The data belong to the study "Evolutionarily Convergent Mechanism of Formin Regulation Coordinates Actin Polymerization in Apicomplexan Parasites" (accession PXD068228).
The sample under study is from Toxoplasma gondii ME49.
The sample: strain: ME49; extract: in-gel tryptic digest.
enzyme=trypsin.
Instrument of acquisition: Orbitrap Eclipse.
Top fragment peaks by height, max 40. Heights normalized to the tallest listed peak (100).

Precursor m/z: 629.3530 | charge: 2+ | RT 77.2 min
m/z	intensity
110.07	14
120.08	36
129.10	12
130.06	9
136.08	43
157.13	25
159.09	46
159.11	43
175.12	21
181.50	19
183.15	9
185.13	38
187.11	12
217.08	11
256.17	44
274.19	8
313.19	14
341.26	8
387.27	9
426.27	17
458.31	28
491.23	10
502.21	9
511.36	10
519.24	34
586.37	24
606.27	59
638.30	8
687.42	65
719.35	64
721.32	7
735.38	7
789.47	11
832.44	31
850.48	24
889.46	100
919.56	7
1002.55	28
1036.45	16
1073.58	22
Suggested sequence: ALALGLLSPSC(cam)R
Match confidence: 99%
Modified residues: carbamidomethylation on C11; Elemental formula: C54H96N16O16S; Calculated mass: 1256.6911 Da; Error: +0.3 ppm; Share of listed intensity explained: 49%; Organism: Toxoplasma gondii
Fragment ions:
110.07	14	?
120.08	36	?
129.10	12	?
130.06	9	?
136.08	43	?
157.13	25	a(2)
159.09	46	?
159.11	43	?
175.12	21	y(1)
181.50	19	?
183.15	9	?
185.13	38	b(2)
187.11	12	?
217.08	11	?
256.17	44	b(3)
274.19	8	?
313.19	14	?
341.26	8	?
387.27	9	?
426.27	17	b(5)
458.31	28	?
491.23	10	?
502.21	9	y(4)-NH3
511.36	10	?
519.24	34	y(4)
586.37	24	?
606.27	59	y(5)
638.30	8	?
687.42	65	?
719.35	64	y(6)
721.32	7	?
735.38	7	?
789.47	11	?
832.44	31	y(7)
850.48	24	?
889.46	100	y(8)
919.56	7	?
1002.55	28	y(9)
1036.45	16	?
1073.58	22	y(10)
Another precursor seems to contribute: KDENFSEWYTQAIVR, charge 3, m/z 629.31; its peaks: y(2) = 274.19, y(3) = 387.27, y(4) = 458.31, y(5) = 586.37, y(6) = 687.42, y(7) = 850.48, b(8) = 1036.45